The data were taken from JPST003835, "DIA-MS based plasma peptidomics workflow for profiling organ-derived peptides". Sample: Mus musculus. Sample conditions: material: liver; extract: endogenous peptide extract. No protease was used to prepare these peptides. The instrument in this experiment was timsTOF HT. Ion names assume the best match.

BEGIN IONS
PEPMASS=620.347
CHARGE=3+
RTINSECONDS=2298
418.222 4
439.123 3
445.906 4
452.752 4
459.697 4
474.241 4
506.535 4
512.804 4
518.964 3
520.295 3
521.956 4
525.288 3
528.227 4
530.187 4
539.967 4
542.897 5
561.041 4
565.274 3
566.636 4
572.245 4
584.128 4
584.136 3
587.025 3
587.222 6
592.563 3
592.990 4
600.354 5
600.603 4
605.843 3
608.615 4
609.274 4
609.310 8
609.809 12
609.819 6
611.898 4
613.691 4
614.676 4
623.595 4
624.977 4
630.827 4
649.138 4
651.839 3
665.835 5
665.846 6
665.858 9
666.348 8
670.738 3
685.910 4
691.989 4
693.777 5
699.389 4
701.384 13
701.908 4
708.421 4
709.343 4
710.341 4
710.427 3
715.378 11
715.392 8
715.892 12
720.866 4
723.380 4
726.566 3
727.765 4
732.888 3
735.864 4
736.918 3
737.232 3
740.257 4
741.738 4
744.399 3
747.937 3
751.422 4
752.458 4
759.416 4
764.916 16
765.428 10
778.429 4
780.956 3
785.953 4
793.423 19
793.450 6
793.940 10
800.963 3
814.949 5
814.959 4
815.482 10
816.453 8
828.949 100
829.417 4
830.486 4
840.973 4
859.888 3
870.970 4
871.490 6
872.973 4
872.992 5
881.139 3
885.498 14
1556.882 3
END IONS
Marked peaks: 828.949 b14++; 793.423 b13++; 764.916 b12++; 885.498 b15++; 715.378 b11++; 609.310 b9++; 666.348 b10++ isotope; 665.846 b10++; 614.676 precursor-NH3+++; 520.295 y10++
Candidates:
1. AWFRMKYPHIVVGALA [0.99]
PTMs: none | Bond coverage: 8 of 15 | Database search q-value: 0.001